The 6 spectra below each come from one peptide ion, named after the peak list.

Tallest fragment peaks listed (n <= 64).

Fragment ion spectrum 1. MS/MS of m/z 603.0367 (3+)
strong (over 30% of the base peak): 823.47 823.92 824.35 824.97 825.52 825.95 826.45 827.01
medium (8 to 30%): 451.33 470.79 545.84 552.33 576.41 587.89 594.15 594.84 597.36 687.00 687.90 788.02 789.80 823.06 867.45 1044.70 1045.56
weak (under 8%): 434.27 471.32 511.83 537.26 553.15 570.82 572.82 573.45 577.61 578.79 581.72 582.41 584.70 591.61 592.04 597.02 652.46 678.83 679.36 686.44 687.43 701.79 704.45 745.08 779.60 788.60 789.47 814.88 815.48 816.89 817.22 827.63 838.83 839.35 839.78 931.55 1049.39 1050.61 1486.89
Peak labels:
m/z 451.33: y1 +K[TMTpro]
m/z 470.79: y3²⁺ +GK[TMTpro]
m/z 552.33: y4²⁺ +Y
m/z 687.90: y7²⁺ +AAQ
m/z 576.41: b3 +[TMTpro]-EAA
m/z 704.45: b4 +Q
m/z 867.45: b5 +Y
m/z 686.44: b4-H2O
m/z 597.36: precursor-H2O³⁺
m/z 577.61: b3 13C
Top candidate: [TMTpro]-EAAQYGK[TMTpro]K[TMTpro]
Assignment confidence: good
Monoisotopic mass: 1806.0821 Da; Mass error: +3.4 ppm

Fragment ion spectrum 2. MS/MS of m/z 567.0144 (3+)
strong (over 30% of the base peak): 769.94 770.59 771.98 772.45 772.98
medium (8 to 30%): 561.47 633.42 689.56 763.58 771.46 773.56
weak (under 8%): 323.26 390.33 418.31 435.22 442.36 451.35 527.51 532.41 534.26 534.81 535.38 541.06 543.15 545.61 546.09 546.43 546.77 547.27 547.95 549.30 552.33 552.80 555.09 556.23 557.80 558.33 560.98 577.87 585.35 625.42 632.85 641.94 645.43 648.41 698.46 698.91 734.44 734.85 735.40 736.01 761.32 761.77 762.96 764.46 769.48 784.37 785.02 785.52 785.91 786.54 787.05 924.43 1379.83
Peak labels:
m/z 585.35: y5
m/z 532.41: b2 +[TMTpro]-NL
m/z 645.43: b3 +I
m/z 557.80: b7²⁺
m/z 641.94: b9²⁺ +PA
m/z 762.96: b11²⁺ +NQ
m/z 561.47: precursor-H2O³⁺
Top candidate: [TMTpro]-NLIITVRPANQR
Assignment confidence: good
Monoisotopic mass: 1698.0225 Da; Mass error: -0.7 ppm

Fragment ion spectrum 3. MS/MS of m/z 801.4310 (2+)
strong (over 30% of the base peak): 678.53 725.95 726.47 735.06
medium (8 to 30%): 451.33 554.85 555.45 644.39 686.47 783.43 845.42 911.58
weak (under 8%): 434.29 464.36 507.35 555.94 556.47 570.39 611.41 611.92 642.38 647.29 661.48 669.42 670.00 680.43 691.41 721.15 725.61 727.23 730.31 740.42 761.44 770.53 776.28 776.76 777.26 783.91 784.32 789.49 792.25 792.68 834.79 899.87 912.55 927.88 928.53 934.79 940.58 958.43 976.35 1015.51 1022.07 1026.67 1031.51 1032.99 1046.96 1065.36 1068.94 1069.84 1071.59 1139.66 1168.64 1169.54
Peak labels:
m/z 691.41: y6
m/z 958.43: y9 +PAV
m/z 1071.59: y10 +L
m/z 1168.64: y11 +P
m/z 434.29: b1 +[TMTpro]-E
m/z 644.39: b3 +PL
m/z 911.58: b6 +PAV
m/z 1026.67: b7 +D
m/z 1139.66: b8 +L
m/z 912.55: b6 13C
m/z 1169.54: y11 13C
Top candidate: [TMTpro]-EPLPAVDLDTLD
Assignment confidence: good
Monoisotopic mass: 1600.8521 Da; Mass error: -2.9 ppm

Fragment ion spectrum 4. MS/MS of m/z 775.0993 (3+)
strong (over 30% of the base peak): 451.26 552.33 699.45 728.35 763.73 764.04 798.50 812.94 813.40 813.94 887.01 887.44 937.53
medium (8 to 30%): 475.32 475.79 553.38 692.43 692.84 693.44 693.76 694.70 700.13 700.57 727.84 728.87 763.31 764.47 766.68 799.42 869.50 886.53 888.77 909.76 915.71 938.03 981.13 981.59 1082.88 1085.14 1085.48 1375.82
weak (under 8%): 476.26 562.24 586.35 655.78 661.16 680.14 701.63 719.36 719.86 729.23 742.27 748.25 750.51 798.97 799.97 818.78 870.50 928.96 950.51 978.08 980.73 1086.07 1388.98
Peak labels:
m/z 451.26: y1 +K[TMTpro]
m/z 552.33: y2 +T
m/z 699.45: y3 +F
m/z 798.50: y4 +V
m/z 869.50: y5 +A
m/z 475.32: b6²⁺
m/z 692.43: b10²⁺
m/z 728.35: b11²⁺ +A
m/z 763.73: b12²⁺ +A
m/z 813.40: b13²⁺ +V
m/z 886.53: b14²⁺ +F
m/z 553.38: y2 13C
m/z 870.50: y5 13C
Top candidate: [TMTpro]-RANSTDYGLTAAVFTK[TMTpro]
Assignment confidence: good
Monoisotopic mass: 2322.2829 Da; Mass error: -2.9 ppm

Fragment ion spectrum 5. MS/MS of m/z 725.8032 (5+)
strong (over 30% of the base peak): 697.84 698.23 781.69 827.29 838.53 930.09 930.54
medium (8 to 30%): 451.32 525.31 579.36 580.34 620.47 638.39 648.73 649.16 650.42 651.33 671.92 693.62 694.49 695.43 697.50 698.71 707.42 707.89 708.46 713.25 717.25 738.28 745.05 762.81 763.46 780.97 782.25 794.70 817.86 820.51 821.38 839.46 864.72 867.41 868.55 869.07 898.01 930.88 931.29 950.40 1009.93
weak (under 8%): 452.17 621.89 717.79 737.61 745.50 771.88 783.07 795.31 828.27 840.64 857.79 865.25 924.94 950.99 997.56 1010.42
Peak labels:
m/z 451.32: y1 +K[TMTpro]
m/z 579.36: y2 +Q
m/z 650.42: y3 +A
m/z 930.09: y22³⁺
m/z 525.31: b2 +[TMTpro]-GY
m/z 638.39: b3 +I
m/z 838.53: b5 +SI
m/z 620.47: b3-H2O
m/z 997.56: b15-H2O²⁺
m/z 707.42: b4-H2O or b10²⁺
m/z 452.17: y1 13C
m/z 651.33: y3 13C
m/z 839.46: b5 13C
Top candidate: [TMTpro]-GYISIPVIHEQNVTRPAAQPSFHQAQK[TMTpro]
Assignment confidence: good
Monoisotopic mass: 3623.9822 Da; Mass error: -0.7 ppm

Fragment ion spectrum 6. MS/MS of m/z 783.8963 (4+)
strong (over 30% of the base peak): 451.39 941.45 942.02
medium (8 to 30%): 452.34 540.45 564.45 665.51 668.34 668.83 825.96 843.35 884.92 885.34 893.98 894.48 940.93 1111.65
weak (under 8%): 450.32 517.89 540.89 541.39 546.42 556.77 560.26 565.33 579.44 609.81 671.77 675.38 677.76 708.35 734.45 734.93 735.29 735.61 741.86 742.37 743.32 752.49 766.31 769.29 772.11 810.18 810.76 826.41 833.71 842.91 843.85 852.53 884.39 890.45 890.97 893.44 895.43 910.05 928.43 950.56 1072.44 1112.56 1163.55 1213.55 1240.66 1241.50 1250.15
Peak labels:
m/z 451.39: y1 +K[TMTpro]
m/z 579.44: y2 +Q
m/z 708.35: y3 +E
m/z 825.96: y11²⁺
m/z 890.45: y12²⁺ +E
m/z 452.34: y1 13C
Top candidate: [TMTpro]-TTVETEDSSVENPEQDLFVEQK[TMTpro]
Assignment confidence: good
Monoisotopic mass: 3131.5643 Da; Mass error: -2.6 ppm

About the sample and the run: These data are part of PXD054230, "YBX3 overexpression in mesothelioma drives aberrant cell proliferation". In terms of species, the sample is from Homo sapiens. The study examines changes in RNA-binding proteins in malignant pleural mesothelioma using orthogonal organic phase separation (OOPS). Interfaces (RNA-bound proteins) and inputs (total proteome) of three patient-derived mesothelioma cell lines and healthy primary control cells grown under standard conditions were TMT-multiplexed and analysed, with each deposited result covering all cell lines. Experimental condition: material: cultured cells; mixed conditions: mesothelioma patient-derived cell lines 7T, 8T, 13T and healthy primary control cells. For digestion, trypsin was used. Run on Orbitrap Fusion Lumos, fragmented with CID. The fragment scans are low resolution (about ±0.5 m/z).